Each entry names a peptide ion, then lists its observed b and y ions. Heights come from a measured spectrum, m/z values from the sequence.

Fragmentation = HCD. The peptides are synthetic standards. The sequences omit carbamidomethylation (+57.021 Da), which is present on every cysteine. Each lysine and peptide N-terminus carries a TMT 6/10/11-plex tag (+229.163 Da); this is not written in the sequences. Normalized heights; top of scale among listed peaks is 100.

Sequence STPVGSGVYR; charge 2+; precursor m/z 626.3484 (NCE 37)
  [175.1190,55%] y1
  [317.2022,40%] b1
  [338.1823,6%] y2
  [417.7271,2%] y8 2+
  [418.2499,41%] b2
  [494.2722,4%] y4
  [581.3042,3%] y5
  [614.3711,21%] b4
  [638.3256,20%] y6
  [671.3926,15%] b5
  [737.3940,10%] y7
  [758.4246,16%] b6
  [815.4460,77%] b7
  [834.4468,100%] y8
  [914.5145,42%] b8
  [935.4945,27%] y9
  [1077.5778,22%] b9

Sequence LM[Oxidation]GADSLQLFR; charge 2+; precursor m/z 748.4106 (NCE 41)
  [175.1190,92%] y1
  [322.1874,14%] y2
  [343.2543,55%] b1
  [547.3112,7%] b3
  [563.3300,8%] y4
  [618.3483,7%] b4
  [676.4141,15%] y5
  [733.3752,11%] b5
  [763.4461,100%] y6
  [820.4072,16%] b6
  [878.4730,9%] y7
  [933.4913,8%] b7
  [949.5101,8%] y8
  [1006.5316,26%] y9
  [1061.5498,8%] b8

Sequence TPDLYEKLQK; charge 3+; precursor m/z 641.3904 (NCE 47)
  [331.2179,100%] b1
  [376.2757,85%] y1
  [487.8418,10%] y4 2+
  [504.3343,51%] y2
  [543.2976,99%] b3
  [617.4184,39%] y3
  [633.8947,5%] y6 2+
  [653.3764,4%] b7 2+
  [656.3817,19%] b4
  [690.4368,11%] y7 2+
  [796.4766,6%] y9 2+
  [819.4450,9%] b5
  [948.4876,10%] b6

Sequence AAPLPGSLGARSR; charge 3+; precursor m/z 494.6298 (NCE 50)
  [175.1190,9%] y1
  [262.1510,4%] y2
  [301.2073,44%] b1
  [372.2444,100%] b2
  [450.7541,6%] y9 2+
  [469.2972,9%] b3
  [546.3107,2%] y5
  [582.3813,10%] b4
  [746.4268,1%] y7
  [803.4482,2%] y8
  [900.5010,3%] y9

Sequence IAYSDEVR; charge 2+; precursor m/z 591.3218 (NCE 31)
  [175.1190,37%] y1
  [274.1874,100%] y2
  [343.2543,24%] b1
  [403.2299,53%] y3
  [414.2914,15%] b2
  [518.2569,1%] y4
  [577.3547,12%] b3
  [605.2889,4%] y5
  [664.3867,6%] b4
  [768.3522,10%] y6
  [779.4137,71%] b5
  [839.3893,37%] y7
  [908.4563,88%] b6
  [1007.5247,17%] b7

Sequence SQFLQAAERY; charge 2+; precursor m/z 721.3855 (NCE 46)
  [182.0812,6%] y1
  [317.2022,34%] b1
  [338.1823,16%] y2
  [445.2608,77%] b2
  [467.2249,3%] y3
  [538.2620,4%] y4
  [592.3292,100%] b3
  [609.2991,6%] y5
  [705.4133,49%] b4
  [737.3577,5%] y6
  [833.4719,29%] b5
  [850.4418,5%] y7
  [904.5090,7%] b6
  [975.5461,3%] b7
  [997.5101,4%] y8
  [1125.5687,6%] y9

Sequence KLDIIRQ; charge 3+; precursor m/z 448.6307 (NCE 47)
  [147.0764,6%] y1
  [294.2177,9%] b1 2+
  [303.1775,6%] y2
  [350.7597,6%] b2 2+
  [408.2732,100%] b3 2+
  [416.2616,8%] y3
  [464.8152,8%] b4 2+
  [529.3456,19%] y4
  [587.4281,2%] b1
  [644.3726,4%] y5
  [757.4567,3%] y6
  [815.5391,3%] b3

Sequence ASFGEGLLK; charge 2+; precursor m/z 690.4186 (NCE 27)
  [301.2073,61%] b1
  [376.2757,99%] y1
  [388.2393,41%] b2
  [489.3598,35%] y2
  [535.3077,53%] b3
  [592.3292,20%] b4
  [602.4438,11%] y3
  [659.4653,100%] y4
  [721.3718,88%] b5
  [778.3933,14%] b6
  [788.5079,11%] y5
  [845.5294,55%] y6
  [891.4774,26%] b7
  [992.5978,27%] y7
  [1004.5614,50%] b8
  [1079.6299,46%] y8

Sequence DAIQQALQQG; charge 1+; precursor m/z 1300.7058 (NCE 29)
  [204.0979,2%] y2
  [332.1565,2%] y3
  [345.1971,11%] b1
  [416.2343,15%] b2
  [529.3184,41%] b3
  [657.3769,46%] b4
  [772.3948,4%] y7
  [785.4355,71%] b5
  [856.4726,100%] b6
  [969.5566,92%] b7
  [1097.6152,78%] b8
  [1225.6738,45%] b9

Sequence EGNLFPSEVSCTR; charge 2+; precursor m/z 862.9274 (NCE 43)
  [175.1190,40%] y1
  [276.1666,11%] y2
  [359.2128,37%] b1
  [416.2343,23%] b2
  [436.1973,7%] y3
  [523.2293,9%] y4
  [530.2772,100%] b3
  [622.2977,25%] y5
  [643.3613,65%] b4
  [751.3403,5%] y6
  [790.4297,44%] b5
  [838.3723,5%] y7
  [935.4251,31%] y8
  [974.5145,4%] b7
  [1082.4935,9%] y9
  [1103.5570,6%] b8
  [1195.5776,2%] y10
  [1366.6420,6%] y12

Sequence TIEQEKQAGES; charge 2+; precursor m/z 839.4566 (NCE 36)
  [331.2179,51%] b1
  [444.3019,35%] b2
  [573.3445,49%] b3
  [594.3555,36%] b6 2+
  [658.3847,79%] b7 2+
  [693.9033,34%] b8 2+
  [701.4031,34%] b4
  [722.4140,26%] b9 2+
  [786.9353,54%] b10 2+
  [830.4457,100%] b5
  [848.4675,39%] y6
  [977.5101,27%] y7
  [1105.5687,31%] y8
  [1234.6113,24%] y9
  [1347.6953,21%] y10

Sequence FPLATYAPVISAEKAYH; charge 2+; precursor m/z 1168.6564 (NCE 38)
  [156.0768,23%] y1
  [377.2386,100%] b1
  [474.2914,13%] b2
  [587.3754,27%] b3
  [658.4125,32%] b4
  [747.4351,18%] y4
  [759.4603,27%] b5
  [876.4777,12%] y5
  [922.5236,23%] b6
  [947.5148,11%] y6
  [974.0714,13%] b14 2+
  [993.5607,32%] b7
  [1009.5900,10%] b15 2+
  [1034.5469,13%] y7
  [1189.6819,10%] b9
  [1343.7521,33%] y10
  [1414.7892,9%] y11

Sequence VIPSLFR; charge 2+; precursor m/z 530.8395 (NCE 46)
  [175.1190,81%] y1
  [322.1874,11%] y2
  [329.2386,100%] b1
  [435.2714,5%] y3
  [442.3227,97%] b2
  [522.3035,5%] y4
  [539.3754,5%] b3
  [619.3562,40%] y5
  [626.4075,50%] b4
  [732.4403,15%] y6
  [739.4915,7%] b5

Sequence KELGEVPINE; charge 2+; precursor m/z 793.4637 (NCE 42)
  [148.0604,5%] y1
  [262.1034,18%] y2
  [375.1874,1%] y3
  [472.2402,4%] y4
  [508.3130,100%] b5 2+
  [557.8472,15%] b6 2+
  [587.4281,16%] b1
  [606.3737,4%] b7 2+
  [716.4707,18%] b2
  [829.5547,10%] b3
  [886.5762,18%] b4
  [1015.6188,35%] b5
  [1114.6873,3%] b6